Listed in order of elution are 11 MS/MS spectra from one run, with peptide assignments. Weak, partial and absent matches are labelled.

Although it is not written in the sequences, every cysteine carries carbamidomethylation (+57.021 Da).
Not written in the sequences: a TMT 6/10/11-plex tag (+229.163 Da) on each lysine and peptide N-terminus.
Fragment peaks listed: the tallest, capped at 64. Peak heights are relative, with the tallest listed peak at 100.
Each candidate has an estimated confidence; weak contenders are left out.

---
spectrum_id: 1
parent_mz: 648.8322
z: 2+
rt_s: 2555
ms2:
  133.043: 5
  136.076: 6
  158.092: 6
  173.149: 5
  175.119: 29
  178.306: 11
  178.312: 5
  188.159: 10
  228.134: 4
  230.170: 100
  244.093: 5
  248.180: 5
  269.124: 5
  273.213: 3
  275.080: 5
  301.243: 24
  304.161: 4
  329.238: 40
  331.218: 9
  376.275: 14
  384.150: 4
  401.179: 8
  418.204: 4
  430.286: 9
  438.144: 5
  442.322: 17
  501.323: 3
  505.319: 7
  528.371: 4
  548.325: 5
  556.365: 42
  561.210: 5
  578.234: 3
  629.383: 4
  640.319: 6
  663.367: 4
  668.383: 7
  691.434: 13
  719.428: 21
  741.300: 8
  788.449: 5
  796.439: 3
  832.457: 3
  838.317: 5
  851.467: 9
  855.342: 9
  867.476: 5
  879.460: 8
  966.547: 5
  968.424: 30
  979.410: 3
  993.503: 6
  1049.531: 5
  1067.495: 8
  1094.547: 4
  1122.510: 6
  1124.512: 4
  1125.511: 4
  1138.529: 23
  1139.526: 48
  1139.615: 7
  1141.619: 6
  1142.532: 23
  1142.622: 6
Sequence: VINYCNER
Reliability: 99%
Assignments: 175.119: y1; 304.161: y2; 418.204: y3; 578.234: y4; 741.300: y5; 855.342: y6; 968.424: y7; 329.238: b1; 442.322: b2; 556.365: b3; 719.428: b4; 879.460: b5; 993.503: b6; 158.092: y1-NH3; 401.179: y3-NH3; 561.210: y4-NH3; 838.317: y6-NH3; 301.243: a1; 528.371: a3; 691.434: a4; 851.467: a5; 640.319: precursor-NH3^2; 228.134: internal IN; 244.093: internal NE; 275.080: internal CN; 438.144: internal NYC; 133.043: Imm-C(cam); 136.076: Imm-Y; 230.170: cleaved tag

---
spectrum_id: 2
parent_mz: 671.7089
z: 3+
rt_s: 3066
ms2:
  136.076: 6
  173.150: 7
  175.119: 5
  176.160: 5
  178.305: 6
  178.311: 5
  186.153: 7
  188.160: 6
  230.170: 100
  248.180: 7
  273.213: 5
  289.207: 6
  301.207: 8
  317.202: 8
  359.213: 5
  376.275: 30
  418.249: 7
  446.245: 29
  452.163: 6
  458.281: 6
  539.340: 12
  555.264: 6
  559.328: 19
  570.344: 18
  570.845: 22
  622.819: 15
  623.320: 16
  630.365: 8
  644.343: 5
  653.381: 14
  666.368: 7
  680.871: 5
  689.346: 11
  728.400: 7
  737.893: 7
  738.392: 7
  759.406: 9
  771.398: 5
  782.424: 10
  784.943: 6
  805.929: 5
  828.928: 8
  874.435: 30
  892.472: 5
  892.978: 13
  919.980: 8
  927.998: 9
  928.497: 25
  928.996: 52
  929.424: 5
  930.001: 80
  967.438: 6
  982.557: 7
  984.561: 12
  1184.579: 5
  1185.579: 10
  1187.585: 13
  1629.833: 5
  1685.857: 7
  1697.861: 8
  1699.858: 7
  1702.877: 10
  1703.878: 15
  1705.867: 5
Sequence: SELAEDKENYK
Reliability: 99%
Assignments: 376.275: y1; 539.340: y2; 653.381: y3; 782.424: y4; 570.344: y5^2; 317.202: b1; 446.245: b2; 559.328: b3; 630.365: b4; 759.406: b5; 874.435: b6; 680.871: b8^2; 737.893: b9^2; 289.207: a1; 418.249: a2; 136.076: Imm-Y; 230.170: cleaved tag; 570.845: y5^2 isotope; 738.392: b9^2 isotope

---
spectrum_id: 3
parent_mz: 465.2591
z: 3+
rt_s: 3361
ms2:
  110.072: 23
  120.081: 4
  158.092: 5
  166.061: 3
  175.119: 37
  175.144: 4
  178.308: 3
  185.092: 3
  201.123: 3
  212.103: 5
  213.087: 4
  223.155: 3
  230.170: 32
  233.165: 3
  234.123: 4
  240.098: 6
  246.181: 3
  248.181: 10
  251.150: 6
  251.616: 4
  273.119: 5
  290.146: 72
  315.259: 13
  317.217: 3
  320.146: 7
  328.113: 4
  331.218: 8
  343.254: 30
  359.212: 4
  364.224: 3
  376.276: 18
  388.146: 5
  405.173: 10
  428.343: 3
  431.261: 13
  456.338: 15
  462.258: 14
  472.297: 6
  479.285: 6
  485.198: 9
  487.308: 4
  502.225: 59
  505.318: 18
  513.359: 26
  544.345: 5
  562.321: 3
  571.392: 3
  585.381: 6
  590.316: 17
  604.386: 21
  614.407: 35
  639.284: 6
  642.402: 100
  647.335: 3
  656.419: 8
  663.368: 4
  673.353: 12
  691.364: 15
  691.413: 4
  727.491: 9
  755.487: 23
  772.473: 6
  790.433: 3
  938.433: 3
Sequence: IIGELHPDDR
Reliability: 99%
Assignments: 175.119: y1; 290.146: y2; 405.173: y3; 502.225: y4; 251.616: y4^2; 639.284: y5; 320.146: y5^2; 938.433: y8; 343.254: b1; 456.338: b2; 513.359: b3; 642.402: b4; 755.487: b5; 158.092: y1-NH3; 273.119: y2-NH3; 388.146: y3-NH3; 485.198: y4-NH3; 315.259: a1; 428.343: a2; 614.407: a4; 727.491: a5; 185.092: internal PD-CO; 213.087: internal PD; 223.155: internal LH-CO; 251.150: internal LH; 328.113: internal PDD; 110.072: Imm-H; 230.170: cleaved tag

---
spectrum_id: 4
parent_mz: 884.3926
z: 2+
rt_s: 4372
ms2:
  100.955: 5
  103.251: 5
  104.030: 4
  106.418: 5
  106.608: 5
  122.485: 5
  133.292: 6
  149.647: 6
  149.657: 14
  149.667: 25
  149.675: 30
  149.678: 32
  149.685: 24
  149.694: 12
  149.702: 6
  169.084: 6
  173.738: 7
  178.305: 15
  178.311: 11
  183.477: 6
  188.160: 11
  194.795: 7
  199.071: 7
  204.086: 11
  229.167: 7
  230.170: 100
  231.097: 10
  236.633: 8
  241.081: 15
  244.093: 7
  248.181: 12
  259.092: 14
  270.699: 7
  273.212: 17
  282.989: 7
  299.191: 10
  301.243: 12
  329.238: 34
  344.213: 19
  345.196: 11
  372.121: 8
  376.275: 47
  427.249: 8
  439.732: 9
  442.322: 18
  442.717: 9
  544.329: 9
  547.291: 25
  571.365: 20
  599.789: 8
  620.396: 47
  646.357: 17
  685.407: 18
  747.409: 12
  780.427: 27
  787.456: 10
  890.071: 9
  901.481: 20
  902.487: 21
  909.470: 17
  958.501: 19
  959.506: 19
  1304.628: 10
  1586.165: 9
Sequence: VIENTDGSEEEMDA
Reliability: 75%
Assignments: 329.238: b1; 442.322: b2; 571.365: b3; 685.407: b4; 901.481: b6; 958.501: b7; 301.243: a1; 230.170: cleaved tag; 902.487: b6 isotope; 959.506: b7 isotope

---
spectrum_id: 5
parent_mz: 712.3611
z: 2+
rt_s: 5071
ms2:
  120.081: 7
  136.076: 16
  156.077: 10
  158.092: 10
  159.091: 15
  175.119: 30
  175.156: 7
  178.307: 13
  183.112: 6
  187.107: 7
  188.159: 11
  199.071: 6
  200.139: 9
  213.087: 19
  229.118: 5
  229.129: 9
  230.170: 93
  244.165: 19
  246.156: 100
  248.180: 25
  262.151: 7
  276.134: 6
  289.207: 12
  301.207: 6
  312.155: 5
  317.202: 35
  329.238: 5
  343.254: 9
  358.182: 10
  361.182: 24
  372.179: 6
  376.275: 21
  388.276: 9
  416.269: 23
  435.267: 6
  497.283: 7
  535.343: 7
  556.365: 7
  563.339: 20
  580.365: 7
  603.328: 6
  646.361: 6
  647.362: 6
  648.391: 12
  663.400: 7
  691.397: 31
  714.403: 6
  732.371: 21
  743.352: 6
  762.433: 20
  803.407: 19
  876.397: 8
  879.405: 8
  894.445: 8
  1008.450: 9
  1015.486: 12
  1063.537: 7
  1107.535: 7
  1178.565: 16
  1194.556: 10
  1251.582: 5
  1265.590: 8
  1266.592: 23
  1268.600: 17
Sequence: SVFQAWDDAR
Reliability: 99%
Assignments: 175.119: y1; 246.156: y2; 361.182: y3; 1008.450: y8; 317.202: b1; 416.269: b2; 563.339: b3; 691.397: b4; 762.433: b5; 1063.537: b7; 1178.565: b8; 158.092: y1-NH3; 229.129: y2-NH3; 289.207: a1; 388.276: a2; 535.343: a3; 663.400: a4; 276.134: internal FQ; 120.081: Imm-F; 159.091: Imm-W; 230.170: cleaved tag

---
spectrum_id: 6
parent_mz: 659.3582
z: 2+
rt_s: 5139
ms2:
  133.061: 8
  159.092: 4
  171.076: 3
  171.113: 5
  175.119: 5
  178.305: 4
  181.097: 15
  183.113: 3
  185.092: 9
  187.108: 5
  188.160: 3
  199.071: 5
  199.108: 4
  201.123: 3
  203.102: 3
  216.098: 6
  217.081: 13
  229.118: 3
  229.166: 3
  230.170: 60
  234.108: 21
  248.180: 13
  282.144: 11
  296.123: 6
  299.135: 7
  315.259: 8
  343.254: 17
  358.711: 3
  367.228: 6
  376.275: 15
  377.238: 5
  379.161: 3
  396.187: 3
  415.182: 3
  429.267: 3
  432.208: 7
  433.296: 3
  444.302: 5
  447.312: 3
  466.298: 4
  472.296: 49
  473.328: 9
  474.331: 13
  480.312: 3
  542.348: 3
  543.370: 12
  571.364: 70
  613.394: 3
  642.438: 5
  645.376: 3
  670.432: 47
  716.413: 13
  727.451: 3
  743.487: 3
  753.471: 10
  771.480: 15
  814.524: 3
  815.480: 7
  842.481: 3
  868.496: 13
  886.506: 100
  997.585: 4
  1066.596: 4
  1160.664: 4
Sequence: LEVVTDPTTN
Reliability: 99%
Assignments: 133.061: y1; 234.108: y2; 432.208: y4; 343.254: b1; 472.296: b2; 571.364: b3; 670.432: b4; 771.480: b5; 886.506: b6; 216.098: y2-H2O; 217.081: y2-NH3; 415.182: y4-NH3; 753.471: b5-H2O; 868.496: b6-H2O; 1066.596: b8-H2O; 315.259: a1; 444.302: a2; 543.370: a3; 642.438: a4; 743.487: a5; 171.113: internal PT-CO; 181.097: internal PT-H2O; 183.113: internal VT-H2O; 185.092: internal TT-H2O; 199.108: internal PT; 201.123: internal VT; 203.102: internal TT; 229.118: internal EV; 230.170: cleaved tag

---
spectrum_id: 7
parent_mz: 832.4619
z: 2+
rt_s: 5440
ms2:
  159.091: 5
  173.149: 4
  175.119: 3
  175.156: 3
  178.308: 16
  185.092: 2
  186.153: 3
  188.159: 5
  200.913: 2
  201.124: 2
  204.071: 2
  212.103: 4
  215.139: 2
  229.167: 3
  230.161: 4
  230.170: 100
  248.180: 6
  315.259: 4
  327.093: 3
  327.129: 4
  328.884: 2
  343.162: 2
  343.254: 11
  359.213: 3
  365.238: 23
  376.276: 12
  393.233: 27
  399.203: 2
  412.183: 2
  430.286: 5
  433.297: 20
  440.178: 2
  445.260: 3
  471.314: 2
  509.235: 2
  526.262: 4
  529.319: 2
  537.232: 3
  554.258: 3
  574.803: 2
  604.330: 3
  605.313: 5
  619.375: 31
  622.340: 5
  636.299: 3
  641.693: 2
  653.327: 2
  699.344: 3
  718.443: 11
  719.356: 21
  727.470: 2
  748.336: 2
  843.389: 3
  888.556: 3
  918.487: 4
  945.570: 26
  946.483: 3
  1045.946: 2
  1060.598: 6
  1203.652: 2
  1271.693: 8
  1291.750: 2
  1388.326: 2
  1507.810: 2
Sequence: YPNN[Deamidated]GGIVWGK
Reliability: 99%
Assignments: 376.276: y1; 433.297: y2; 619.375: y3; 718.443: y4; 888.556: y6; 945.570: y7; 1060.598: y8; 1271.693: y10; 393.233: b1; 604.330: b3; 719.356: b4; 946.483: b7; 365.238: a1; 918.487: a7; 212.103: internal PN; 327.129: internal PNN[Deamidated]; 343.162: internal N[Deamidated]GGI; 554.258: internal PNN[Deamidated]GGI; 159.091: Imm-W; 230.170: cleaved tag

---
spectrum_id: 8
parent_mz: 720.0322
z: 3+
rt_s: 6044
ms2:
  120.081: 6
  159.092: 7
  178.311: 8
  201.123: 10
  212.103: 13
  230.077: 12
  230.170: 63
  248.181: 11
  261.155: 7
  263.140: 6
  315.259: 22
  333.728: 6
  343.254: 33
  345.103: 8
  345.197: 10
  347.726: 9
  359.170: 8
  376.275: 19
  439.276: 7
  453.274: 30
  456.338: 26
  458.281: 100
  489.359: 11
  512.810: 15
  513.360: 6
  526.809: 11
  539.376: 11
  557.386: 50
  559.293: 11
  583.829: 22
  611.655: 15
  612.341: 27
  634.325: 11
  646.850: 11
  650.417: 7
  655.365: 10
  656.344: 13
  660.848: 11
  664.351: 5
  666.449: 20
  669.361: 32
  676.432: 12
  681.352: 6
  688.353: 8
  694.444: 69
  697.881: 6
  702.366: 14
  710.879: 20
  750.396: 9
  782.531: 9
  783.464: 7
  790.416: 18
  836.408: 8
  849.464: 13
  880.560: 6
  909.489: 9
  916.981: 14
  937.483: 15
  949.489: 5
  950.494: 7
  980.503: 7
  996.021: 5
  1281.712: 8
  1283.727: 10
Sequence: IITHPNFNGNTLDNDIM
Reliability: 99%
Assignments: 263.140: y2; 343.254: b1; 456.338: b2; 557.386: b3; 694.444: b4; 347.726: b4^2; 453.274: b6^2; 526.809: b7^2; 583.829: b8^2; 612.341: b9^2; 669.361: b10^2; 539.376: b3-H2O; 676.432: b4-H2O; 660.848: b10-NH3^2; 710.879: b11-H2O^2; 996.021: b16-H2O^2; 315.259: a1; 666.449: a4; 345.103: internal DND; 359.170: internal PNF; 120.081: Imm-F; 230.170: cleaved tag

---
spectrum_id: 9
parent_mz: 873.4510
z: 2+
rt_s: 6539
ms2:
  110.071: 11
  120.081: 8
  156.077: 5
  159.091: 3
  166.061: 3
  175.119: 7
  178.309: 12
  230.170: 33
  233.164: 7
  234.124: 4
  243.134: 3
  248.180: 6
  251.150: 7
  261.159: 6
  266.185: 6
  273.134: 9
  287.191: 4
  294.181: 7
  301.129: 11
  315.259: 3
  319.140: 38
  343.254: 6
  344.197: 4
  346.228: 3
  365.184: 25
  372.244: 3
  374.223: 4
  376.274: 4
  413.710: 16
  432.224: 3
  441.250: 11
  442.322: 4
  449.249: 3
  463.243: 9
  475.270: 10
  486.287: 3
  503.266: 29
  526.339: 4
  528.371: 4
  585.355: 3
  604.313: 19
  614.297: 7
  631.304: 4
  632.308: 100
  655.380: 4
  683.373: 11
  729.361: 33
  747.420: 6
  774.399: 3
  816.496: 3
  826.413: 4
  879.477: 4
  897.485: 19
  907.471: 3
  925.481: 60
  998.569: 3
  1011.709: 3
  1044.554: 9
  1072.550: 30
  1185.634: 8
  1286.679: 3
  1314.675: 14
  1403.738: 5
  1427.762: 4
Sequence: GSEEPPVFLEIHY
Reliability: 99%
Assignments: 319.140: y2; 432.224: y3; 287.191: b1; 374.223: b2; 503.266: b3; 632.308: b4; 729.361: b5; 826.413: b6; 925.481: b7; 1072.550: b8; 1185.634: b9; 1314.675: b10; 1427.762: b11; 301.129: y2-H2O; 614.297: b4-H2O; 907.471: b7-H2O; 346.228: a2; 475.270: a3; 604.313: a4; 897.485: a7; 1044.554: a8; 1286.679: a10; 233.164: internal FL-CO; 243.134: internal LE; 251.150: internal IH; 261.159: internal FL; 294.181: internal PPV; 344.197: internal PVF; 441.250: internal PPVF; 683.373: internal PPVFLE; 110.071: Imm-H; 120.081: Imm-F; 230.170: cleaved tag

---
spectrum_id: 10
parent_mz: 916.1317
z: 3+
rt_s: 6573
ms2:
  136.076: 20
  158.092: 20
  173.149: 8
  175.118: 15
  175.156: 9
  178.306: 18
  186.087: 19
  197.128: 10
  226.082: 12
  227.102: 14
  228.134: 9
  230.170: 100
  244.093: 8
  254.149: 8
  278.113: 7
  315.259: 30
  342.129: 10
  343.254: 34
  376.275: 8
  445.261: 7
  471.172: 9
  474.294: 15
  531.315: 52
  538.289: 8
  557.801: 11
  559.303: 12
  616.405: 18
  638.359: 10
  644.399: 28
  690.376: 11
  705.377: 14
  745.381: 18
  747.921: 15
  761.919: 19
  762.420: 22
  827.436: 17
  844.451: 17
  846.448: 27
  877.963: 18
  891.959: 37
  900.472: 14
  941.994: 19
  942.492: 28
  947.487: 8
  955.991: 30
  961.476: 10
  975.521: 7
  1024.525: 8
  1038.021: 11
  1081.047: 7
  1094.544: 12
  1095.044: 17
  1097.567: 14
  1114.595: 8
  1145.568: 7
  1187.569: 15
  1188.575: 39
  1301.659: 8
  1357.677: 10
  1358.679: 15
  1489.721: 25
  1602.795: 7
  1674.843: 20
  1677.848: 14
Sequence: TNNWVNRPPTLMEQYNEINAI
Reliability: 99%
Assignments: 445.261: b2; 559.303: b3; 745.381: b4; 844.451: b5; 1114.595: b7; 557.801: b7^2; 705.377: b10^2; 761.919: b11^2; 827.436: b12^2; 891.959: b13^2; 955.991: b14^2; 1094.544: b16^2; 1097.567: b7-NH3; 136.076: Imm-Y; 230.170: cleaved tag; 762.420: b11^2 isotope; 1095.044: b16^2 isotope

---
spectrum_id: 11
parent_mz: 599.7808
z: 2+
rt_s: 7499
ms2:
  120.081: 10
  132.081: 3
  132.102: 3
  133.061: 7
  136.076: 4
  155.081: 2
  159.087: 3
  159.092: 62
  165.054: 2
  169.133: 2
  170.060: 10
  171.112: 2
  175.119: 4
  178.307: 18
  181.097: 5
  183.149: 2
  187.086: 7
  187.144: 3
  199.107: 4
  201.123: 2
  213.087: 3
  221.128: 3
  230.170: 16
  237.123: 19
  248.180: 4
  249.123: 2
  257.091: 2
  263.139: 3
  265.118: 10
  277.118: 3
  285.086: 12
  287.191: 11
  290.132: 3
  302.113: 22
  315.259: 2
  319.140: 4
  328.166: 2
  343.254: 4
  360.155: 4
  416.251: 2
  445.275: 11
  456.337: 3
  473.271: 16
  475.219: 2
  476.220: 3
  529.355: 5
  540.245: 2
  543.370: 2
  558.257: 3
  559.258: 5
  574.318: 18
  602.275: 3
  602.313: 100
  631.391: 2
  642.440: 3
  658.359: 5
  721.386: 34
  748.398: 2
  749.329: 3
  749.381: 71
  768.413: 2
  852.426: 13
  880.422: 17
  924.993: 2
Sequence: GWEFMWN
Reliability: 98%
Assignments: 133.061: y1; 319.140: y2; 287.191: b1; 473.271: b2; 602.313: b3; 749.381: b4; 880.422: b5; 302.113: y2-NH3; 445.275: a2; 574.318: a3; 721.386: a4; 852.426: a5; 249.123: internal EF-CO; 277.118: internal EF; 120.081: Imm-F; 159.092: Imm-W; 230.170: cleaved tag

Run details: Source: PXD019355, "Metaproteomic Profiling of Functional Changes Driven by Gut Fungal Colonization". Origin (species): Mus musculus. Sample details: material: jejunal tissue. Enzymatic digestion was performed using trypsin. Which instrument and fragmentation? Orbitrap Fusion Lumos and HCD.